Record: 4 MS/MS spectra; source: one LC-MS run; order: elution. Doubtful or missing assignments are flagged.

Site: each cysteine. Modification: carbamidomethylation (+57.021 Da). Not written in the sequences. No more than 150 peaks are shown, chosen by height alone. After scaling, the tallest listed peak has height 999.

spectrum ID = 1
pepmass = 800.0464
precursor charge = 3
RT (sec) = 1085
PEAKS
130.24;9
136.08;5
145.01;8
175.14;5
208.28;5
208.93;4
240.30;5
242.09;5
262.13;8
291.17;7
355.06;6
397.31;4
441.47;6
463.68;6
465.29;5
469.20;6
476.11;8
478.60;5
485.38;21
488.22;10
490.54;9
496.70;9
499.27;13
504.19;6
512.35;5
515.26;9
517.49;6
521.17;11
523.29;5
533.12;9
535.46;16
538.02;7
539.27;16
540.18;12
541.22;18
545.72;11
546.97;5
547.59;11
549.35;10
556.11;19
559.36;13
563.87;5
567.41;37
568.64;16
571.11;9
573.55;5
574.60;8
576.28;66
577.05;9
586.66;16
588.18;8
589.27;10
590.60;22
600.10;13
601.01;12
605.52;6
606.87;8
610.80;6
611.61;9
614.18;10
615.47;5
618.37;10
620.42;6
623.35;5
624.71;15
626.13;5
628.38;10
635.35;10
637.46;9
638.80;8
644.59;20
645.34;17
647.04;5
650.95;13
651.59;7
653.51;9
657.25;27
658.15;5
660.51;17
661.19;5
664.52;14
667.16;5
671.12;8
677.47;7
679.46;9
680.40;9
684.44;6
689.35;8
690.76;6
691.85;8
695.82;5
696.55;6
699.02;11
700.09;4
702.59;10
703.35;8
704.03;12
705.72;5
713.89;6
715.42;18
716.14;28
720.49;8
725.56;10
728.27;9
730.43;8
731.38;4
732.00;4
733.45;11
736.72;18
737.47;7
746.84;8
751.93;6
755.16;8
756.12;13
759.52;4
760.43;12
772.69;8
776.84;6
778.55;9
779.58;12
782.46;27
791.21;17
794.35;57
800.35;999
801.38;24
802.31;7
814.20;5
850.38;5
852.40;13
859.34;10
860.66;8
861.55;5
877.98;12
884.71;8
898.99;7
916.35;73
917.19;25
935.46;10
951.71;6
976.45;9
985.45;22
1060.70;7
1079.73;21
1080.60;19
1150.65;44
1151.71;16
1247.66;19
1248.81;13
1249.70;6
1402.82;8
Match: AGAETHPTGEQPAPGHSQPEGVSR isolated at M+1
Chance of being right: 0.65
Fragment assignments:
mz,ion
175.14,y1
644.59,y6
1150.65,y11
611.61,y12²⁺
916.35,y18²⁺
567.41,b6
1247.66,b13
624.71,b13²⁺
549.35,b6-H2O
615.47,b13-H2O²⁺
737.47,a8
1151.71,y11 13C
1248.81,b13 13C

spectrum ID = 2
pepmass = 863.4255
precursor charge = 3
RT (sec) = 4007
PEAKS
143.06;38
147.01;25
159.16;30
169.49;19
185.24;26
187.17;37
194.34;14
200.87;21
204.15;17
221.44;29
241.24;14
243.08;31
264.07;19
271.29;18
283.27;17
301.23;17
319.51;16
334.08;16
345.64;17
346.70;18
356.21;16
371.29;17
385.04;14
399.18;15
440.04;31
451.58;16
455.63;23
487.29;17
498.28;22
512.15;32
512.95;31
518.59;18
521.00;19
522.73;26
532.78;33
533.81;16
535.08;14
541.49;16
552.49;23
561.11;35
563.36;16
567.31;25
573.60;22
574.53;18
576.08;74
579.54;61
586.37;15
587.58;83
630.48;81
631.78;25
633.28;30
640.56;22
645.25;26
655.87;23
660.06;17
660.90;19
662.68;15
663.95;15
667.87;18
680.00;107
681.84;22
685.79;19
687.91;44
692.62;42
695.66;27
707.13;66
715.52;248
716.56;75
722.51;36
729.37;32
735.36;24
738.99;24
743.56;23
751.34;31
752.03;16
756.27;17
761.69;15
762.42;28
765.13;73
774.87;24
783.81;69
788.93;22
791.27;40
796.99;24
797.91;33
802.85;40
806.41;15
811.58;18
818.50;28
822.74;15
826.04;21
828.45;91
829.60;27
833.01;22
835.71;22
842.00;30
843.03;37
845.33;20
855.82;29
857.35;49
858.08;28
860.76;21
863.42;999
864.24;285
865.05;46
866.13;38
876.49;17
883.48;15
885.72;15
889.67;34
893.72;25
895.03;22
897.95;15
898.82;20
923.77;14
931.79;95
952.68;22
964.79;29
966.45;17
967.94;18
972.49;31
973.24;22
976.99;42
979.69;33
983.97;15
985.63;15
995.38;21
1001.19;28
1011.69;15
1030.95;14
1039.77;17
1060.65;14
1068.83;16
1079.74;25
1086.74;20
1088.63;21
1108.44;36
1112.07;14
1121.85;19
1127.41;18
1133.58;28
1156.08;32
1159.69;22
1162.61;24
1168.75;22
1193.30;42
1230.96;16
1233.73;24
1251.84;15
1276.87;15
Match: no reliable match

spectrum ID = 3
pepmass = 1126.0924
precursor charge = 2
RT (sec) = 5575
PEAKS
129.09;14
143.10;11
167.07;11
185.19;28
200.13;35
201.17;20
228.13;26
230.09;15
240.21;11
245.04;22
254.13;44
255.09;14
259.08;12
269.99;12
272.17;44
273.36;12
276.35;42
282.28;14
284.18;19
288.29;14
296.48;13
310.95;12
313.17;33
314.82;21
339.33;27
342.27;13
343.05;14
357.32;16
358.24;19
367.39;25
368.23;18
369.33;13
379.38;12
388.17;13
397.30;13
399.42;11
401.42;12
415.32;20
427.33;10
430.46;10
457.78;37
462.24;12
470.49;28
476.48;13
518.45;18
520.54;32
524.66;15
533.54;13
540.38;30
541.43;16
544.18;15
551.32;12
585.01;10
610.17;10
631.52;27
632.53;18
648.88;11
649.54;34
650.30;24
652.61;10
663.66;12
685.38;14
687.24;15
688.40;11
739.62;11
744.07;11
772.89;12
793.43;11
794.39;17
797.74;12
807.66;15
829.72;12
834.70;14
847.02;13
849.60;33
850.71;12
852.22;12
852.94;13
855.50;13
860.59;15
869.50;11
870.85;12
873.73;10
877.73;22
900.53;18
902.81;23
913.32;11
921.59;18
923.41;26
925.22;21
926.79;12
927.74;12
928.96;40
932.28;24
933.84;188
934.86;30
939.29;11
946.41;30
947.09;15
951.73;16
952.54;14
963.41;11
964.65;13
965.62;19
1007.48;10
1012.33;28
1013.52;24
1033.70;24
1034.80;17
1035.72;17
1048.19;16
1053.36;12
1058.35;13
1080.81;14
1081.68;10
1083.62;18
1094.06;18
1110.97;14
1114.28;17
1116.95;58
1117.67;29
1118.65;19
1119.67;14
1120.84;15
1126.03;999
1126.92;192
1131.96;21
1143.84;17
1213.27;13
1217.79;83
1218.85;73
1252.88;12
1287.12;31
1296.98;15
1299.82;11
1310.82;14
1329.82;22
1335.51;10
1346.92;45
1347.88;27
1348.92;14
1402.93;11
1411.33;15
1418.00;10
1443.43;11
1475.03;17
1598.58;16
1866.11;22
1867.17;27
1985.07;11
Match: LASIPFFKEPGVDLSPFETR isolated at M+1
Chance of being right: 0.99
Chemical formula: C106H160N24O30; Calculated monoisotopic mass: 2249.1732 Da; Share of listed intensity explained: 23%; Backbone bonds with an ion: 11 of 19
Fragment assignments:
mz,ion
276.35,y2
649.54,y5
849.60,y7
964.65,y8
1120.84,y10
1217.79,y11
1346.92,y12
1475.03,y13
1866.11,y16
933.84,y16²⁺
185.19,b2
272.17,b3
1033.70,b9
1287.12,b12
631.52,y5-H2O
1329.82,y12-NH3
254.13,b3-H2O
367.39,b4-H2O
357.32,a4
1116.95,precursor-H2O²⁺
850.71,y7 13C
1034.80,b9 13C
1218.85,y11 13C
1347.88,y12 13C
1867.17,y16 13C

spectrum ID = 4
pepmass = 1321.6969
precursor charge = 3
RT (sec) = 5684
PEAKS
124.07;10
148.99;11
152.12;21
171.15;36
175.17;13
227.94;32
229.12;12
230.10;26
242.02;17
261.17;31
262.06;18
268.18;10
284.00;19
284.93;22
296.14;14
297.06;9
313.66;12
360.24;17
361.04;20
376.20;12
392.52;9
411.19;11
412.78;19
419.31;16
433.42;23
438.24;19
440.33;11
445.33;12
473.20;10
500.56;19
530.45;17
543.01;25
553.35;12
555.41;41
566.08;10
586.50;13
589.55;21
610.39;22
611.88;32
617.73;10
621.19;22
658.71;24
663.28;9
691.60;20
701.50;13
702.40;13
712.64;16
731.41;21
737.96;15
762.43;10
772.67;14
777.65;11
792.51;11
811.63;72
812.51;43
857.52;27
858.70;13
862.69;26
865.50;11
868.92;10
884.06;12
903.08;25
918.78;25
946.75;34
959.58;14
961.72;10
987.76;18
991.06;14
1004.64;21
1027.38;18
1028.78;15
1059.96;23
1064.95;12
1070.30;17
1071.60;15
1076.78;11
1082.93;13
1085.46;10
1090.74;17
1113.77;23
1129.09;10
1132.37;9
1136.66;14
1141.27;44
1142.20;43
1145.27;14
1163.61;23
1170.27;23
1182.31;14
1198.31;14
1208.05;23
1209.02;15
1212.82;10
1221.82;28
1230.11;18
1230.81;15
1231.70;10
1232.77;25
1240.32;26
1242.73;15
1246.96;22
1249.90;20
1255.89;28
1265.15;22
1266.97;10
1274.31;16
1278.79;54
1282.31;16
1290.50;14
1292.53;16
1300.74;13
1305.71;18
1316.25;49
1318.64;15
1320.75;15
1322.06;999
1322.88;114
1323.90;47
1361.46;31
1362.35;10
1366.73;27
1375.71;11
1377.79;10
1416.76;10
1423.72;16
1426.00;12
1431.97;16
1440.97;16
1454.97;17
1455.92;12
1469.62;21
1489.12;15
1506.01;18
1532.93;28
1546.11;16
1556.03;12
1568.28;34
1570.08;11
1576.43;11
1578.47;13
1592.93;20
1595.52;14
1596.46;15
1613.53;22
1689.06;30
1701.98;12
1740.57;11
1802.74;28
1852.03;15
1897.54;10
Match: not identified

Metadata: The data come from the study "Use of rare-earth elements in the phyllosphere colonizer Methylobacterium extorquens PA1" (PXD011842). Species of origin: Methylorubrum extorquens PA1. Conditions of this sample: strain: PA1; material: bacterial cells. Protein digestion was performed with trypsin. Precursors were fragmented using HCD; instrument: Orbitrap Fusion. The fragment scans are low resolution (about ±0.5 m/z).